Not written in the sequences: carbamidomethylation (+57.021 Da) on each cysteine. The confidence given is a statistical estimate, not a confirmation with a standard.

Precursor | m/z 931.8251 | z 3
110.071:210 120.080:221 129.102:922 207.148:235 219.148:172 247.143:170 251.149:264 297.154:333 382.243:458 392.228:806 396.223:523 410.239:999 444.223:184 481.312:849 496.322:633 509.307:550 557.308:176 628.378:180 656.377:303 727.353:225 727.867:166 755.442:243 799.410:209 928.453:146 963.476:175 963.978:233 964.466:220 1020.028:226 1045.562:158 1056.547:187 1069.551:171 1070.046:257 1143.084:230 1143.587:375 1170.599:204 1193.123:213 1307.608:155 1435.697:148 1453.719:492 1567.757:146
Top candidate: [Gln->pyro-Glu]-QGKIVFVLSSALNPWNKEMGDHLVK, probability 99%
PTMs: cyclisation to pyroglutamate on the N-terminus; Error: -5.3 ppm; Share of listed intensity explained: 86%; From protein: 4-hydroxyphenylpyruvate dioxygenase (HPD, P32754); Location: 64-88; Species: Homo sapiens; Precursor neutral mass: 2792.453 Da
Fragment assignments:
imm H: 110.071
imm F: 120.080
y(1)-H2O: 129.102
int(VF-CO): 219.148
int(VF): 247.143
int(HL): 251.149
b(3): 297.154
a(4): 382.243
b(4)-H2O: 392.228
int(ALNP): 396.223
b(4): 410.239
a(5): 481.312
y(4): 496.322
b(5): 509.307
a(6): 628.378
b(6): 656.377
b(7): 755.442
y(7): 799.410
y(8): 928.453
y(17)²⁺: 963.476
y(17)²⁺ isotope: 963.978
y(18)²⁺: 1020.028
y(9): 1056.547
y(19)²⁺: 1069.551
y(19)²⁺ isotope: 1070.046
y(20)²⁺: 1143.084
y(20)²⁺ isotope: 1143.587
y(10): 1170.599
y(12)-H2O: 1435.697
y(12): 1453.719
y(13): 1567.757

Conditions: Material from Homo sapiens was analysed. The sample was digested using trypsin. MS/MS fragmentation: HCD.